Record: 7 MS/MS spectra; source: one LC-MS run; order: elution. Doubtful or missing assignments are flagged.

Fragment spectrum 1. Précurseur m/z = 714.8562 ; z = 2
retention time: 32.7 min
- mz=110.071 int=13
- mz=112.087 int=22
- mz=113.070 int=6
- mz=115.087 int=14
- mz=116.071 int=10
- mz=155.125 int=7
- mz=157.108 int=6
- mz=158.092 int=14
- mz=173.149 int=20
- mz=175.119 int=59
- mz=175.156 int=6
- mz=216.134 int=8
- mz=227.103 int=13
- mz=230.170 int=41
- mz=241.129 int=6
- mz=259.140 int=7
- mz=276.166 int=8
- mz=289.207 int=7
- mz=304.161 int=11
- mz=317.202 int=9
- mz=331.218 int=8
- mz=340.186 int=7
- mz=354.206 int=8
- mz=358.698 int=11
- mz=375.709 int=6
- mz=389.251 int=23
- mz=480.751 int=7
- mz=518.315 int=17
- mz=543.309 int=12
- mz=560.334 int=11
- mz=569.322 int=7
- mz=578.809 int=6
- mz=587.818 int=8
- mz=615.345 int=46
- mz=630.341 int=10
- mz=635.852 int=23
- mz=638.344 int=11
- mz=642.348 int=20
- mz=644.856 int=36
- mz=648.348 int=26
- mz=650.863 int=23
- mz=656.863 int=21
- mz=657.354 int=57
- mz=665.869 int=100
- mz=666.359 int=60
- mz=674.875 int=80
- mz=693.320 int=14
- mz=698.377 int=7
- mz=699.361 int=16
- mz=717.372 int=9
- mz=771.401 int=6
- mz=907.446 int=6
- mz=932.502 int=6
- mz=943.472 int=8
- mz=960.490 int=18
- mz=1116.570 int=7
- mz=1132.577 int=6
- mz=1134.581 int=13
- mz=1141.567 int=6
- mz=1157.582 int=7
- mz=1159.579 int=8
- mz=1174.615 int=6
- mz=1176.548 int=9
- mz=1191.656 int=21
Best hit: [TMT6plex]-SSRSS[Phospho]PELTR (0.95)
Calculated mass: 1427.6973 Da
Bonds covered: 6 of 9
Source protein: Serine/arginine repetitive matrix protein 2 (SRRM2, Q9UQ35)
Organism: Homo sapiens
Fragment ions:
- mz=110.071 int=13 "unassigned"
- mz=112.087 int=22 "imm. R-NH3"
- mz=113.070 int=6 "unassigned"
- mz=115.087 int=14 "unassigned"
- mz=116.071 int=10 "unassigned"
- mz=155.125 int=7 "unassigned"
- mz=157.108 int=6 "y1-H2O"
- mz=158.092 int=14 "y1-NH3"
- mz=173.149 int=20 "unassigned"
- mz=175.119 int=59 "y1"
- mz=175.156 int=6 "unassigned"
- mz=216.134 int=8 "unassigned"
- mz=227.103 int=13 "unassigned"
- mz=230.170 int=41 "whole tag"
- mz=241.129 int=6 "unassigned"
- mz=259.140 int=7 "y2-NH3"
- mz=276.166 int=8 "y2"
- mz=289.207 int=7 "a1"
- mz=304.161 int=11 "unassigned"
- mz=317.202 int=9 "b1"
- mz=331.218 int=8 "unassigned"
- mz=340.186 int=7 "PEL internal"
- mz=354.206 int=8 "unassigned"
- mz=358.698 int=11 "b5-H3PO4++"
- mz=375.709 int=6 "unassigned"
- mz=389.251 int=23 "y3"
- mz=480.751 int=7 "unassigned"
- mz=518.315 int=17 "unassigned"
- mz=543.309 int=12 "b3-NH3"
- mz=560.334 int=11 "b3"
- mz=569.322 int=7 "unassigned"
- mz=578.809 int=6 "b9-H3PO4++"
- mz=587.818 int=8 "unassigned"
- mz=615.345 int=46 "y5"
- mz=630.341 int=10 "b4-NH3"
- mz=635.852 int=23 "unassigned"
- mz=638.344 int=11 "unassigned"
- mz=642.348 int=20 "unassigned"
- mz=644.856 int=36 "unassigned"
- mz=648.348 int=26 "unassigned"
- mz=650.863 int=23 "unassigned"
- mz=656.863 int=21 "unassigned"
- mz=657.354 int=57 "unassigned"
- mz=665.869 int=100 "prec-H3PO4++"
- mz=666.359 int=60 "unassigned"
- mz=674.875 int=80 "unassigned"
- mz=693.320 int=14 "unassigned"
- mz=698.377 int=7 "unassigned"
- mz=699.361 int=16 "unassigned"
- mz=717.372 int=9 "unassigned"
- mz=771.401 int=6 "y7-H3PO4"
- mz=907.446 int=6 "unassigned"
- mz=932.502 int=6 "unassigned"
- mz=943.472 int=8 "unassigned"
- mz=960.490 int=18 "unassigned"
- mz=1116.570 int=7 "unassigned"
- mz=1132.577 int=6 "unassigned"
- mz=1134.581 int=13 "unassigned"
- mz=1141.567 int=6 "unassigned"
- mz=1157.582 int=7 "unassigned"
- mz=1159.579 int=8 "unassigned"
- mz=1174.615 int=6 "unassigned"
- mz=1176.548 int=9 "unassigned"
- mz=1191.656 int=21 "unassigned"

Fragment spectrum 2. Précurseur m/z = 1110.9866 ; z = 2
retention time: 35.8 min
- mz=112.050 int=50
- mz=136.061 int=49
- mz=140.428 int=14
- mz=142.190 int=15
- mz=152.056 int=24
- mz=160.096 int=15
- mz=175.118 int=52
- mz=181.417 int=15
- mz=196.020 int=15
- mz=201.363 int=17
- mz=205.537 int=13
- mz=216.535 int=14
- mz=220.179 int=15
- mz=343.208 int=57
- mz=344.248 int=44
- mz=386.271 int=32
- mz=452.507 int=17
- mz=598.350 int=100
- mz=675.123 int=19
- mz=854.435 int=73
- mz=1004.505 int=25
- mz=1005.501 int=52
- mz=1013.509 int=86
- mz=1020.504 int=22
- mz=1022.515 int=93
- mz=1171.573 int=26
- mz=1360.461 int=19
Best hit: [TMT6plex]-RPDHSGGS[Phospho]PS[Phospho]PPTSEPAR (0.85)
Calculated mass: 2219.9565 Da
Bonds covered: 5 of 17
Source protein: Smad nuclear-interacting protein 1 (SNIP1, Q8TAD8)
Organism: Homo sapiens
Fragment ions:
- mz=112.050 int=50 "unassigned"
- mz=136.061 int=49 "unassigned"
- mz=140.428 int=14 "unassigned"
- mz=142.190 int=15 "unassigned"
- mz=152.056 int=24 "unassigned"
- mz=160.096 int=15 "unassigned"
- mz=175.118 int=52 "y1"
- mz=181.417 int=15 "unassigned"
- mz=196.020 int=15 "unassigned"
- mz=201.363 int=17 "unassigned"
- mz=205.537 int=13 "unassigned"
- mz=216.535 int=14 "unassigned"
- mz=220.179 int=15 "unassigned"
- mz=343.208 int=57 "y3"
- mz=344.248 int=44 "unassigned"
- mz=386.271 int=32 "b1"
- mz=452.507 int=17 "unassigned"
- mz=598.350 int=100 "b3"
- mz=675.123 int=19 "unassigned"
- mz=854.435 int=73 "y8"
- mz=1004.505 int=25 "unassigned"
- mz=1005.501 int=52 "b8-H3PO4"
- mz=1013.509 int=86 "unassigned"
- mz=1020.504 int=22 "y10-H3PO4"
- mz=1022.515 int=93 "unassigned"
- mz=1171.573 int=26 "unassigned"
- mz=1360.461 int=19 "unassigned"

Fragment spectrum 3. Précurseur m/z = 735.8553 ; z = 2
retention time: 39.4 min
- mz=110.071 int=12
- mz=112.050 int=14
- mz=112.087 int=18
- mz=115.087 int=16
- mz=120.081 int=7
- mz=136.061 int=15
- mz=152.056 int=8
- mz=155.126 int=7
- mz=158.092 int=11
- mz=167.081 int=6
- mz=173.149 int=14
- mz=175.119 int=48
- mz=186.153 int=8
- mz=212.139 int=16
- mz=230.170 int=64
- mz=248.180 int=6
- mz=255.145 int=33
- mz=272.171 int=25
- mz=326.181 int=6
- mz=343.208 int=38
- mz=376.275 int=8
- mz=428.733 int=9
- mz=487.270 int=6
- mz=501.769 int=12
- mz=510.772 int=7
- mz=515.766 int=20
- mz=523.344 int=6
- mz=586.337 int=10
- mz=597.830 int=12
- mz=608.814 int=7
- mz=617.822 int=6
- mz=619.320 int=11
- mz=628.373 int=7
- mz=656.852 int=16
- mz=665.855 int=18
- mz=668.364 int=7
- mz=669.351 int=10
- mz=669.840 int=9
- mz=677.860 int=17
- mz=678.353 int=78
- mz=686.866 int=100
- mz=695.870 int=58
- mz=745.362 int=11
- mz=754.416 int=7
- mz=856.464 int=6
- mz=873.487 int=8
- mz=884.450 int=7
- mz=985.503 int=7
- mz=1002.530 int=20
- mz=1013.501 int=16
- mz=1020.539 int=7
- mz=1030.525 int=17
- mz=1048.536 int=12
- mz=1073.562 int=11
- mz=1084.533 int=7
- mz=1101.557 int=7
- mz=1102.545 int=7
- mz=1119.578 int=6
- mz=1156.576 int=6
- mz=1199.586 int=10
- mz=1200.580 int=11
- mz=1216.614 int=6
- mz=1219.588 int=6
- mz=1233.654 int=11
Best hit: [TMT6plex]-NQRGS[Phospho]FEAPR (0.99)
Calculated mass: 1469.6979 Da
Bonds covered: 5 of 9
Source protein: LIM domain-containing protein ajuba (AJUBA, Q96IF1)
Organism: Homo sapiens
Fragment ions:
- mz=110.071 int=12 "unassigned"
- mz=112.050 int=14 "unassigned"
- mz=112.087 int=18 "imm. R-NH3"
- mz=115.087 int=16 "unassigned"
- mz=120.081 int=7 "imm. F"
- mz=136.061 int=15 "unassigned"
- mz=152.056 int=8 "unassigned"
- mz=155.126 int=7 "unassigned"
- mz=158.092 int=11 "y1-NH3"
- mz=167.081 int=6 "unassigned"
- mz=173.149 int=14 "unassigned"
- mz=175.119 int=48 "y1"
- mz=186.153 int=8 "unassigned"
- mz=212.139 int=16 "unassigned"
- mz=230.170 int=64 "whole tag"
- mz=248.180 int=6 "unassigned"
- mz=255.145 int=33 "y2-NH3"
- mz=272.171 int=25 "y2"
- mz=326.181 int=6 "y3-NH3"
- mz=343.208 int=38 "y3"
- mz=376.275 int=8 "unassigned"
- mz=428.733 int=9 "unassigned"
- mz=487.270 int=6 "unassigned"
- mz=501.769 int=12 "unassigned"
- mz=510.772 int=7 "unassigned"
- mz=515.766 int=20 "b7-H3PO4++"
- mz=523.344 int=6 "unassigned"
- mz=586.337 int=10 "unassigned"
- mz=597.830 int=12 "unassigned"
- mz=608.814 int=7 "unassigned"
- mz=617.822 int=6 "unassigned"
- mz=619.320 int=11 "y5"
- mz=628.373 int=7 "b3"
- mz=656.852 int=16 "unassigned"
- mz=665.855 int=18 "unassigned"
- mz=668.364 int=7 "b4-NH3"
- mz=669.351 int=10 "unassigned"
- mz=669.840 int=9 "unassigned"
- mz=677.860 int=17 "unassigned"
- mz=678.353 int=78 "unassigned"
- mz=686.866 int=100 "prec-H3PO4++"
- mz=695.870 int=58 "unassigned"
- mz=745.362 int=11 "y7-H3PO4"
- mz=754.416 int=7 "b5-H3PO4"
- mz=856.464 int=6 "unassigned"
- mz=873.487 int=8 "unassigned"
- mz=884.450 int=7 "unassigned"
- mz=985.503 int=7 "unassigned"
- mz=1002.530 int=20 "unassigned"
- mz=1013.501 int=16 "unassigned"
- mz=1020.539 int=7 "unassigned"
- mz=1030.525 int=17 "b7-H3PO4"
- mz=1048.536 int=12 "unassigned"
- mz=1073.562 int=11 "unassigned"
- mz=1084.533 int=7 "unassigned"
- mz=1101.557 int=7 "b8-H3PO4"
- mz=1102.545 int=7 "unassigned"
- mz=1119.578 int=6 "unassigned"
- mz=1156.576 int=6 "unassigned"
- mz=1199.586 int=10 "unassigned"
- mz=1200.580 int=11 "unassigned"
- mz=1216.614 int=6 "unassigned"
- mz=1219.588 int=6 "unassigned"
- mz=1233.654 int=11 "unassigned"

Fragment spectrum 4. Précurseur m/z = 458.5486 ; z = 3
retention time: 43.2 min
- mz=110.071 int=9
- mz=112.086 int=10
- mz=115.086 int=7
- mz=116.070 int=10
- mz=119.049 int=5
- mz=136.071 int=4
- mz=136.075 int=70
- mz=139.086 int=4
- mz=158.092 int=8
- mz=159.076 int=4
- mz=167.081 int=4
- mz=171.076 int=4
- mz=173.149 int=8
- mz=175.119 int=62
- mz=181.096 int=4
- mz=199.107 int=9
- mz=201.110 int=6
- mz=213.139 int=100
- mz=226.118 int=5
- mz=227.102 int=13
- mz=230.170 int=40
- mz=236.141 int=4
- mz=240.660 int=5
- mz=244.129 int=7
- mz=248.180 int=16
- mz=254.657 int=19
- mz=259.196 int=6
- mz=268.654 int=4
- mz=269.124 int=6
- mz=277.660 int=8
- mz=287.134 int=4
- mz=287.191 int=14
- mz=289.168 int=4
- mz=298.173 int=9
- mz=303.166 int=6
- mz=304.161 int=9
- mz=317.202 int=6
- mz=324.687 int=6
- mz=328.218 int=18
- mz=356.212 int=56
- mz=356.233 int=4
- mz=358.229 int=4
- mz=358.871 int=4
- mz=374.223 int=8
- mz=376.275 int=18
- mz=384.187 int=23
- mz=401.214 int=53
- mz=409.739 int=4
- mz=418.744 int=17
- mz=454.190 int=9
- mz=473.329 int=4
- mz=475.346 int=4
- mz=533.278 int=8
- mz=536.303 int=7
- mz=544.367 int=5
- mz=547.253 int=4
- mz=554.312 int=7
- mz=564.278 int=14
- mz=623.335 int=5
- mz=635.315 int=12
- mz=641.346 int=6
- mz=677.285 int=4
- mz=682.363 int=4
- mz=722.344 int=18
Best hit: [TMT6plex]-GS[Phospho]PTSAYPER (0.80); else [TMT6plex]-GSPT[Phospho]SAYPER (0.20)
Localization is not certain.
Source protein: Protein FAM83H (FAM83H, Q6ZRV2)
Organism: Homo sapiens
Fragment ions (first sequence):
- mz=110.071 int=9 "unassigned"
- mz=112.086 int=10 "imm. R-NH3"
- mz=115.086 int=7 "unassigned"
- mz=116.070 int=10 "unassigned"
- mz=119.049 int=5 "unassigned"
- mz=136.071 int=4 "unassigned"
- mz=136.075 int=70 "imm. Y"
- mz=139.086 int=4 "unassigned"
- mz=158.092 int=8 "y1-NH3"
- mz=159.076 int=4 "SA internal"
- mz=167.081 int=4 "unassigned"
- mz=171.076 int=4 "unassigned"
- mz=173.149 int=8 "unassigned"
- mz=175.119 int=62 "y1"
- mz=181.096 int=4 "PT-H2O internal"
- mz=199.107 int=9 "PT internal"
- mz=201.110 int=6 "y3++"
- mz=213.139 int=100 "unassigned"
- mz=226.118 int=5 "unassigned"
- mz=227.102 int=13 "PE internal"
- mz=230.170 int=40 "whole tag"
- mz=236.141 int=4 "unassigned"
- mz=240.660 int=5 "unassigned"
- mz=244.129 int=7 "unassigned"
- mz=248.180 int=16 "unassigned"
- mz=254.657 int=19 "unassigned"
- mz=259.196 int=6 "a1"
- mz=268.654 int=4 "unassigned"
- mz=269.124 int=6 "unassigned"
- mz=277.660 int=8 "unassigned"
- mz=287.134 int=4 "y2-NH3"
- mz=287.191 int=14 "b1"
- mz=289.168 int=4 "unassigned"
- mz=298.173 int=9 "unassigned"
- mz=303.166 int=6 "unassigned"
- mz=304.161 int=9 "y2"
- mz=317.202 int=6 "unassigned"
- mz=324.687 int=6 "unassigned"
- mz=328.218 int=18 "unassigned"
- mz=356.212 int=56 "b2-H3PO4"
- mz=356.233 int=4 "unassigned"
- mz=358.229 int=4 "unassigned"
- mz=358.871 int=4 "unassigned"
- mz=374.223 int=8 "unassigned"
- mz=376.275 int=18 "unassigned"
- mz=384.187 int=23 "y3-NH3"
- mz=401.214 int=53 "y3"
- mz=409.739 int=4 "unassigned"
- mz=418.744 int=17 "unassigned"
- mz=454.190 int=9 "b2"
- mz=473.329 int=4 "unassigned"
- mz=475.346 int=4 "unassigned"
- mz=533.278 int=8 "unassigned"
- mz=536.303 int=7 "unassigned"
- mz=544.367 int=5 "unassigned"
- mz=547.253 int=4 "y4-NH3"
- mz=554.312 int=7 "b4-H3PO4"
- mz=564.278 int=14 "y4"
- mz=623.335 int=5 "unassigned"
- mz=635.315 int=12 "y5"
- mz=641.346 int=6 "b5-H3PO4"
- mz=677.285 int=4 "unassigned"
- mz=682.363 int=4 "unassigned"
- mz=722.344 int=18 "y6"

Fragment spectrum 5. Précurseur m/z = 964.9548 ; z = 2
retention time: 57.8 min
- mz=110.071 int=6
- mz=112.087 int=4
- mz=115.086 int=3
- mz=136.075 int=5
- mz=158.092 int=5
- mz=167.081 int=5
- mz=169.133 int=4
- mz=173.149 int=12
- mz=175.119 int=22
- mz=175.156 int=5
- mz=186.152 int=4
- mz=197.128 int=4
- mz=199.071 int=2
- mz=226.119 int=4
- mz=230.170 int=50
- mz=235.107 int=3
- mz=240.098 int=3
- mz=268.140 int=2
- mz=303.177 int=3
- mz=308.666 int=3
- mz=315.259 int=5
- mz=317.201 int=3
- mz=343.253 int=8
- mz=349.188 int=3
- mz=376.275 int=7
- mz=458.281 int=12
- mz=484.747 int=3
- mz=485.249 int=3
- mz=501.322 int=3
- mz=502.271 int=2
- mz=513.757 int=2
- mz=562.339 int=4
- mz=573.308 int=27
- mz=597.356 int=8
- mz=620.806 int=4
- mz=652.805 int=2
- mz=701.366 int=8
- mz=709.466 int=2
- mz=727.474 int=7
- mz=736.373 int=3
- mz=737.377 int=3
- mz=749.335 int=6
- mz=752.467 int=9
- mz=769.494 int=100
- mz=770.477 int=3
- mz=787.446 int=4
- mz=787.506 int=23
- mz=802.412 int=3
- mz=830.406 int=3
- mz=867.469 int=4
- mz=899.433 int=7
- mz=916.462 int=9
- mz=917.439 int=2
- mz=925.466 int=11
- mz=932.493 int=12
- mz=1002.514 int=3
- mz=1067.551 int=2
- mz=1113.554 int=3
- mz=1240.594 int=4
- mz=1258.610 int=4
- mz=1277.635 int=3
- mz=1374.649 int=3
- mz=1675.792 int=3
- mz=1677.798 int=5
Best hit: [TMT6plex]-LDDQES[Phospho]PVYAAQQR (0.99)
Calculated mass: 1927.8880 Da
Bonds covered: 10 of 13
Source protein: Paired amphipathic helix protein Sin3a (SIN3A, Q96ST3)
Organism: Homo sapiens
Fragment ions:
- mz=110.071 int=6 "unassigned"
- mz=112.087 int=4 "imm. R-NH3"
- mz=115.086 int=3 "unassigned"
- mz=136.075 int=5 "imm. Y"
- mz=158.092 int=5 "y1-NH3"
- mz=167.081 int=5 "unassigned"
- mz=169.133 int=4 "unassigned"
- mz=173.149 int=12 "unassigned"
- mz=175.119 int=22 "y1"
- mz=175.156 int=5 "unassigned"
- mz=186.152 int=4 "unassigned"
- mz=197.128 int=4 "unassigned"
- mz=199.071 int=2 "unassigned"
- mz=226.119 int=4 "unassigned"
- mz=230.170 int=50 "whole tag"
- mz=235.107 int=3 "unassigned"
- mz=240.098 int=3 "unassigned"
- mz=268.140 int=2 "unassigned"
- mz=303.177 int=3 "y2"
- mz=308.666 int=3 "unassigned"
- mz=315.259 int=5 "a1"
- mz=317.201 int=3 "unassigned"
- mz=343.253 int=8 "b1"
- mz=349.188 int=3 "unassigned"
- mz=376.275 int=7 "unassigned"
- mz=458.281 int=12 "b2"
- mz=484.747 int=3 "unassigned"
- mz=485.249 int=3 "y4-NH3"
- mz=501.322 int=3 "unassigned"
- mz=502.271 int=2 "y4"
- mz=513.757 int=2 "unassigned"
- mz=562.339 int=4 "unassigned"
- mz=573.308 int=27 "b3"
- mz=597.356 int=8 "unassigned"
- mz=620.806 int=4 "unassigned"
- mz=652.805 int=2 "unassigned"
- mz=701.366 int=8 "b4"
- mz=709.466 int=2 "unassigned"
- mz=727.474 int=7 "unassigned"
- mz=736.373 int=3 "y6"
- mz=737.377 int=3 "unassigned"
- mz=749.335 int=6 "unassigned"
- mz=752.467 int=9 "unassigned"
- mz=769.494 int=100 "unassigned"
- mz=770.477 int=3 "unassigned"
- mz=787.446 int=4 "unassigned"
- mz=787.506 int=23 "unassigned"
- mz=802.412 int=3 "a5"
- mz=830.406 int=3 "b5"
- mz=867.469 int=4 "unassigned"
- mz=899.433 int=7 "b6-H3PO4"
- mz=916.462 int=9 "unassigned"
- mz=917.439 int=2 "unassigned"
- mz=925.466 int=11 "unassigned"
- mz=932.493 int=12 "y8"
- mz=1002.514 int=3 "unassigned"
- mz=1067.551 int=2 "unassigned"
- mz=1113.554 int=3 "unassigned"
- mz=1240.594 int=4 "unassigned"
- mz=1258.610 int=4 "b9-H3PO4"
- mz=1277.635 int=3 "unassigned"
- mz=1374.649 int=3 "unassigned"
- mz=1675.792 int=3 "unassigned"
- mz=1677.798 int=5 "unassigned"

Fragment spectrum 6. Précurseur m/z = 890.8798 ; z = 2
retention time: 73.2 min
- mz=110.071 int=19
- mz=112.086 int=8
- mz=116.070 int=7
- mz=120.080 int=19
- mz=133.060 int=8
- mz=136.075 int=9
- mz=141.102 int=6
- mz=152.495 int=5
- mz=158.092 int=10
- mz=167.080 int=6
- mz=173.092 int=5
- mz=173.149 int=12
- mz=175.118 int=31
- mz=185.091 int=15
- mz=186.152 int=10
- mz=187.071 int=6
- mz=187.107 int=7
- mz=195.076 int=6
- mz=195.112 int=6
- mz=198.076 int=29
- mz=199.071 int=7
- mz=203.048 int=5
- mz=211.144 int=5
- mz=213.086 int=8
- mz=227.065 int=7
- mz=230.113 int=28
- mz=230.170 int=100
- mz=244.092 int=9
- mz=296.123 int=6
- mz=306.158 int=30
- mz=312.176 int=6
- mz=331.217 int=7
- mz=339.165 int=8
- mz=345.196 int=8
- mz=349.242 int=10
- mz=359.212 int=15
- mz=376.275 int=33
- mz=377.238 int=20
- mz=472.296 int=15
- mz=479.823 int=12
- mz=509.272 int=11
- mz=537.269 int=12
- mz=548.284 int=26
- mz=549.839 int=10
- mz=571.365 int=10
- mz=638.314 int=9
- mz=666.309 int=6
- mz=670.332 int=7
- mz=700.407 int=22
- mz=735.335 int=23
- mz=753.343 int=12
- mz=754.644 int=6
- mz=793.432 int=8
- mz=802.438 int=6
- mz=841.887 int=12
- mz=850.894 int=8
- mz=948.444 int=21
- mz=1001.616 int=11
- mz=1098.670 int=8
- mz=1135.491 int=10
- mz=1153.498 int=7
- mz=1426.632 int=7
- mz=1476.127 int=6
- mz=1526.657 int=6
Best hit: [TMT6plex]-FC[Carbamidomethyl]ES[Phospho]PTSDLEMR (0.95)
Calculated mass: 1779.7412 Da
Bonds covered: 7 of 11
Source protein: Zinc finger protein 608 (ZNF608, Q9ULD9)
Organism: Homo sapiens
Fragment ions:
- mz=110.071 int=19 "unassigned"
- mz=112.086 int=8 "imm. R-NH3"
- mz=116.070 int=7 "unassigned"
- mz=120.080 int=19 "imm. F"
- mz=133.060 int=8 "unassigned"
- mz=136.075 int=9 "unassigned"
- mz=141.102 int=6 "unassigned"
- mz=152.495 int=5 "unassigned"
- mz=158.092 int=10 "y1-NH3"
- mz=167.080 int=6 "unassigned"
- mz=173.092 int=5 "unassigned"
- mz=173.149 int=12 "unassigned"
- mz=175.118 int=31 "y1"
- mz=185.091 int=15 "unassigned"
- mz=186.152 int=10 "unassigned"
- mz=187.071 int=6 "unassigned"
- mz=187.107 int=7 "unassigned"
- mz=195.076 int=6 "unassigned"
- mz=195.112 int=6 "unassigned"
- mz=198.076 int=29 "unassigned"
- mz=199.071 int=7 "unassigned"
- mz=203.048 int=5 "unassigned"
- mz=211.144 int=5 "unassigned"
- mz=213.086 int=8 "unassigned"
- mz=227.065 int=7 "unassigned"
- mz=230.113 int=28 "unassigned"
- mz=230.170 int=100 "whole tag"
- mz=244.092 int=9 "unassigned"
- mz=296.123 int=6 "unassigned"
- mz=306.158 int=30 "y2"
- mz=312.176 int=6 "unassigned"
- mz=331.217 int=7 "unassigned"
- mz=339.165 int=8 "unassigned"
- mz=345.196 int=8 "unassigned"
- mz=349.242 int=10 "a1"
- mz=359.212 int=15 "unassigned"
- mz=376.275 int=33 "unassigned"
- mz=377.238 int=20 "b1"
- mz=472.296 int=15 "unassigned"
- mz=479.823 int=12 "unassigned"
- mz=509.272 int=11 "a2"
- mz=537.269 int=12 "b2"
- mz=548.284 int=26 "y4"
- mz=549.839 int=10 "unassigned"
- mz=571.365 int=10 "unassigned"
- mz=638.314 int=9 "a3"
- mz=666.309 int=6 "b3"
- mz=670.332 int=7 "unassigned"
- mz=700.407 int=22 "unassigned"
- mz=735.335 int=23 "b4-H3PO4"
- mz=753.343 int=12 "unassigned"
- mz=754.644 int=6 "unassigned"
- mz=793.432 int=8 "unassigned"
- mz=802.438 int=6 "unassigned"
- mz=841.887 int=12 "prec-H3PO4++"
- mz=850.894 int=8 "unassigned"
- mz=948.444 int=21 "y8"
- mz=1001.616 int=11 "unassigned"
- mz=1098.670 int=8 "unassigned"
- mz=1135.491 int=10 "b8-H3PO4"
- mz=1153.498 int=7 "unassigned"
- mz=1426.632 int=7 "unassigned"
- mz=1476.127 int=6 "unassigned"
- mz=1526.657 int=6 "unassigned"

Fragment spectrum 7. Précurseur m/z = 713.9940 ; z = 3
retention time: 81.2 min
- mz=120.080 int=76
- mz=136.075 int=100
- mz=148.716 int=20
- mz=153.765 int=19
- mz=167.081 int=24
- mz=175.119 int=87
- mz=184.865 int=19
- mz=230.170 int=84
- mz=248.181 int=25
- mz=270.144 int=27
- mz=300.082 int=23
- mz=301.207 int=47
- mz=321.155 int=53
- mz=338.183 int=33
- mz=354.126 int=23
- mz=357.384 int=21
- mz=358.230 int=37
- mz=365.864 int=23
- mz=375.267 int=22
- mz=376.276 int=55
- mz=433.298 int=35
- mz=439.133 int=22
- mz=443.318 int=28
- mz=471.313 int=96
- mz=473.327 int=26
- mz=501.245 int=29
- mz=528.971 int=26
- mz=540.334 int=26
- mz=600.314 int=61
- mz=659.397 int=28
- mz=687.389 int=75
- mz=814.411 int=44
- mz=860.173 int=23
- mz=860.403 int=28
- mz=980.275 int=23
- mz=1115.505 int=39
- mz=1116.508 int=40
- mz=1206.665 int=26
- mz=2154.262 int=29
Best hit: [TMT6plex]-AGLSEEDDS[Phospho]LVDVYYR (0.95)
Calculated mass: 2138.9612 Da
Bonds covered: 9 of 15
Source protein: Protein RRP5 homolog (PDCD11, Q14690)
Organism: Homo sapiens
Fragment ions:
- mz=120.080 int=76 "unassigned"
- mz=136.075 int=100 "imm. Y"
- mz=148.716 int=20 "unassigned"
- mz=153.765 int=19 "unassigned"
- mz=167.081 int=24 "unassigned"
- mz=175.119 int=87 "y1"
- mz=184.865 int=19 "unassigned"
- mz=230.170 int=84 "whole tag"
- mz=248.181 int=25 "unassigned"
- mz=270.144 int=27 "unassigned"
- mz=300.082 int=23 "unassigned"
- mz=301.207 int=47 "b1"
- mz=321.155 int=53 "y2-NH3"
- mz=338.183 int=33 "y2"
- mz=354.126 int=23 "unassigned"
- mz=357.384 int=21 "unassigned"
- mz=358.230 int=37 "b2"
- mz=365.864 int=23 "unassigned"
- mz=375.267 int=22 "unassigned"
- mz=376.276 int=55 "unassigned"
- mz=433.298 int=35 "unassigned"
- mz=439.133 int=22 "unassigned"
- mz=443.318 int=28 "a3"
- mz=471.313 int=96 "b3"
- mz=473.327 int=26 "unassigned"
- mz=501.245 int=29 "y3"
- mz=528.971 int=26 "unassigned"
- mz=540.334 int=26 "b4-H2O"
- mz=600.314 int=61 "y4"
- mz=659.397 int=28 "a5"
- mz=687.389 int=75 "b5"
- mz=814.411 int=44 "y6"
- mz=860.173 int=23 "unassigned"
- mz=860.403 int=28 "unassigned"
- mz=980.275 int=23 "unassigned"
- mz=1115.505 int=39 "b9-H3PO4"
- mz=1116.508 int=40 "b9-H3PO4 iso1"
- mz=1206.665 int=26 "unassigned"
- mz=2154.262 int=29 "unassigned"

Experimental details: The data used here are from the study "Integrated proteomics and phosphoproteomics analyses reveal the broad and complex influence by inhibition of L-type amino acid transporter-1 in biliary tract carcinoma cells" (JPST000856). Sample: Homo sapiens. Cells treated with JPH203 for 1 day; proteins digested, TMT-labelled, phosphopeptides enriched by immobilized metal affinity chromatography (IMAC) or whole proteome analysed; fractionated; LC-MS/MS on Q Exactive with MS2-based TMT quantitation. The proteins underwent trypsin digestion. The instrument was Q Exactive.